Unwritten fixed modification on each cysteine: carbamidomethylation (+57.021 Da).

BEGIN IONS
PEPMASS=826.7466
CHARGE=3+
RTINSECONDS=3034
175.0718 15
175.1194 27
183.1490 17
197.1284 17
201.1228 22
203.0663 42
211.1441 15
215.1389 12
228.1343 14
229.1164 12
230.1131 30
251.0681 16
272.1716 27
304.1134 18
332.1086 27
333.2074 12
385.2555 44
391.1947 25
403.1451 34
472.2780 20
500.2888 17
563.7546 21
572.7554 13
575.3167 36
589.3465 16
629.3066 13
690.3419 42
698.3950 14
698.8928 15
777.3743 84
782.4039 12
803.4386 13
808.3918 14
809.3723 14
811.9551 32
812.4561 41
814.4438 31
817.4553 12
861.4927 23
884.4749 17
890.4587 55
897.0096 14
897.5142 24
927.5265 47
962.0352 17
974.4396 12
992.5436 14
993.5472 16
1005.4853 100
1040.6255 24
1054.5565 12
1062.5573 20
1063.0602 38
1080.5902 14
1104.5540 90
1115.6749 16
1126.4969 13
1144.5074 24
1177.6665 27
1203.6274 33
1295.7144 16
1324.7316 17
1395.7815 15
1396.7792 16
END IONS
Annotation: y1+ 175.1194 | b2+ 230.1131 | internal-DTS 304.1134 | y3+ 391.1947 | y5+ 575.3167 | y6+ 690.3419 | y7+ 777.3743 | y8+ 890.4587 | b9+ 974.4396 | y9+ 1005.4853 | y10+ 1104.5540 | b11-H2O+ 1144.5074 | y11+ 1203.6274
Suggested sequence: TQSVDLNTDTSLVVDISDALSER, probability 99%
Formula: C102H172N28O43; Theoretical neutral mass: 2477.2133 Da; Error: +1.9 ppm; Matched intensity: 36%; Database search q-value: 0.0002; Measured neutral mass: 2477.218 Da

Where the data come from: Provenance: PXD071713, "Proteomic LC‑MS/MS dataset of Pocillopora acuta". The sample was sourced from Pocillopora acuta. The peptides come from proteins digested with trypsin. Recorded with HCD fragmentation (instrument: Q Exactive HF).